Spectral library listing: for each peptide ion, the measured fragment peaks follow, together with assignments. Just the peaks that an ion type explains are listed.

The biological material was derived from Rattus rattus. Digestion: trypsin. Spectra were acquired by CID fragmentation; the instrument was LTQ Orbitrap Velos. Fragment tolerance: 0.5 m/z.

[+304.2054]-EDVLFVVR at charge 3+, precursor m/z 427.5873
175.1 (2) y(1)
260.9 (21) y(4)++
274.3 (15) y(2)
317.4 (36) y(5)++
324.8 (17) b(3)++
366.8 (3) y(6)++
372.4 (3) b(4)-H2O++
373.4 (36) y(3)
374.3 (4) y(3) isotope
381.4 (41) b(4)++
434.3 (5) b(1)
454.9 (20) b(5)++
504.4 (13) b(6)++
520.3 (100) y(4)
549.3 (22) b(2)
550.3 (3) b(2) isotope
554.1 (3) b(7)++
633.5 (27) y(5)
634.5 (6) y(5) isotope
648.4 (81) b(3)
649.3 (14) b(3) isotope
761.5 (22) b(4)
762.5 (4) b(4) isotope
908.6 (2) b(5)
ID confidence: confident

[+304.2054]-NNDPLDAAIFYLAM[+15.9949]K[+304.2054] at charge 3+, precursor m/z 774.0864
451.4 (33) y(1)
473.3 (4) y(5)++
487.3 (18) b(6)++
522.9 (52) b(7)++
533.3 (4) b(2)
558.2 (53) b(8)++
580.4 (5) y(2)-H2O
598.4 (52) y(2)
599.4 (9) y(2) isotope
615.0 (100) b(9)++
648.4 (11) b(3)
651.5 (4) y(3)-H2O
669.4 (81) y(3)
670.4 (16) y(3) isotope
688.4 (45) b(10)++
782.5 (21) y(4)
783.5 (8) y(4) isotope
826.7 (33) b(12)++
862.0 (8) b(13)++
935.8 (12) b(14)++
945.6 (23) y(5)
946.6 (9) y(5) isotope
973.6 (8) b(6)
1044.6 (8) b(7)
1092.6 (13) y(6)
1093.6 (6) y(6) isotope
1115.6 (32) b(8)
1116.6 (15) b(8) isotope
1228.6 (20) b(9)
1229.6 (13) b(9) isotope
1259.8 (4) y(8)-NH3
1375.7 (9) b(10)
1376.8 (7) b(10) isotope
1538.8 (5) b(11)
1651.8 (4) b(12)
ID confidence: confident

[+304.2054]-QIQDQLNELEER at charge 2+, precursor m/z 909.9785
304.2 (16) y(2)
405.3 (7) a(1)
433.3 (67) b(1)
434.3 (9) b(1) isotope
518.4 (9) a(2)
546.3 (43) y(4)
547.4 (13) y(4) isotope
637.5 (7) y(10)++
657.5 (7) b(3)-NH3
674.5 (22) b(3)
772.5 (11) b(4)-NH3
789.5 (100) b(4)
790.5 (32) b(4) isotope
917.6 (13) b(5)
1012.6 (20) b(6)-H2O or y(8)-H2O
1013.6 (35) b(6)-NH3 or y(8)-NH3
1030.6 (94) y(8)
1031.6 (43) y(8) isotope
1145.6 (33) y(9)
1146.5 (19) y(9) isotope
1256.6 (23) y(10)-NH3
1257.6 (12) y(10)-NH3 isotope
1273.6 (54) y(10)
1274.6 (27) y(10) isotope
1386.7 (61) y(11)
1387.6 (38) y(11) isotope
1515.7 (51) b(10)
1516.7 (23) b(10) isotope
ID confidence: confident